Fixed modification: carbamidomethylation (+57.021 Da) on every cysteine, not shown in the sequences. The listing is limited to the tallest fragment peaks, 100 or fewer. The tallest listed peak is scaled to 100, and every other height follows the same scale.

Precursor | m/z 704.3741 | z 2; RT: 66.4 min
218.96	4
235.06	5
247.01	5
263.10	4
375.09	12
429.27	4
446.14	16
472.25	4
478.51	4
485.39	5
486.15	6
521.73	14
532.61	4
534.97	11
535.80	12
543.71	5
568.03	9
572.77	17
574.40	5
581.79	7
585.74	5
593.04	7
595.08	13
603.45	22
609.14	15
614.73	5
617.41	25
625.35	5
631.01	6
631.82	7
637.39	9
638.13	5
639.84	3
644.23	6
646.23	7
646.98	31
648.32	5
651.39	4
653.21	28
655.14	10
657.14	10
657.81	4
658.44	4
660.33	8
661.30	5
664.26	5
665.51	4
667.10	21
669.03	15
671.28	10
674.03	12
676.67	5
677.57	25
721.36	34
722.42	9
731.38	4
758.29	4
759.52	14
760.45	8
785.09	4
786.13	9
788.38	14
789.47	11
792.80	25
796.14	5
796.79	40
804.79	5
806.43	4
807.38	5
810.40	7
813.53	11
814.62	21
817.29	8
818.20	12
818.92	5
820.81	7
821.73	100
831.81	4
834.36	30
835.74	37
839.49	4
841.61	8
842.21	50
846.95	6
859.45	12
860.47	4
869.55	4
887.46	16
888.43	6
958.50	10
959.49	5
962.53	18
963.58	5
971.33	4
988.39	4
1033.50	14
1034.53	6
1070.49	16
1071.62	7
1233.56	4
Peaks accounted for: y6 at 664.26, y7 +G at 721.36, y8 +L at 834.36, y9 +K at 962.53, y10 +A at 1033.50, y12 2+ +MQ at 646.98, b2 +DM at 247.01, b3 +Q at 375.09, b4 +A at 446.14, b10 at 1070.49, b10 2+ at 535.80, b11 +Y at 1233.56, b11 2+ at 617.41, a2 at 218.96, y7 M+1 at 722.42, y9 M+1 at 963.58, y10 M+1 at 1034.53, b10 M+1 at 1071.62
Matches: {"DMQAKLGRAVYVG": 0.99}
Mods: none
Calculated monoisotopic mass: 1406.7340 Da
Matched intensity: 22%
From protein: Dihydroxyacetone kinase 1 (dak1, O13902)
Protein positions: 546-558
Species: Schizosaccharomyces pombe
Residues the ladder does not order: R8-V10, V12-G13

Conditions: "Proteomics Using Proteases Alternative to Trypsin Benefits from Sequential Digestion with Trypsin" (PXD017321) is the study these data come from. Source organism: Schizosaccharomyces pombe OY26. Conditions of this sample: strain: oy26; material: whole cell lysate; extract: in-gel digest with AspN. The enzyme used for digestion was Asp-N. Fragmentation was carried out by CID, with LTQ Orbitrap Elite as the instrument. Fragment masses are of low resolution, good to about 0.5 m/z.